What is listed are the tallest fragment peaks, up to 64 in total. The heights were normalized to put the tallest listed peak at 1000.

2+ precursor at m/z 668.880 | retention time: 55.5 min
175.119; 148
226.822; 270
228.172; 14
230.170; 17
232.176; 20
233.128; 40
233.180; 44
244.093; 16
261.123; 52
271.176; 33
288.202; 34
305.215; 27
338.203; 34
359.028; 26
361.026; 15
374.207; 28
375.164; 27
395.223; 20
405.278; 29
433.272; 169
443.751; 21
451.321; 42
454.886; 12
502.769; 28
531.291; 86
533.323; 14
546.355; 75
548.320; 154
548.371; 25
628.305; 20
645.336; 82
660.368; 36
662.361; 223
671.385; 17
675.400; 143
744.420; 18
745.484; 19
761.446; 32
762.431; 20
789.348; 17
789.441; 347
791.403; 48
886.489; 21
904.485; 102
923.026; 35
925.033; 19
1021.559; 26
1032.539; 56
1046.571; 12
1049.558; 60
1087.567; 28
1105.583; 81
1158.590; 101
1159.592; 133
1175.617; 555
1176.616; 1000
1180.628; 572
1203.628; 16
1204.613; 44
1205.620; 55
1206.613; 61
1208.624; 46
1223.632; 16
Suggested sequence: (+304.21)-QLENPYIR - near certain, 99%
Matched intensity: 36%
Assignments: 175.12 (y1+), 288.20 (y2+), 548.32 (y4+), 662.36 (y5+), 791.40 (y6+), 904.49 (y7+), 433.27 (b1+), 546.36 (b2+), 675.40 (b3+), 789.44 (b4+), 886.49 (b5+), 1049.56 (b6+), 271.18 (y2-NH3+), 531.29 (y4-NH3+), 645.34 (y5-NH3+), 1032.54 (b6-NH3+), 405.28 (a1+), 761.45 (a4+), 1021.56 (a6+), 660.37 (precursor-NH3++), 374.21 (PYI internal), 375.16 (NPY internal), 305.22 (intact tag)

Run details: The proteins had been digested by trypsin. Tandem mass spectra were obtained on Orbitrap Fusion Lumos.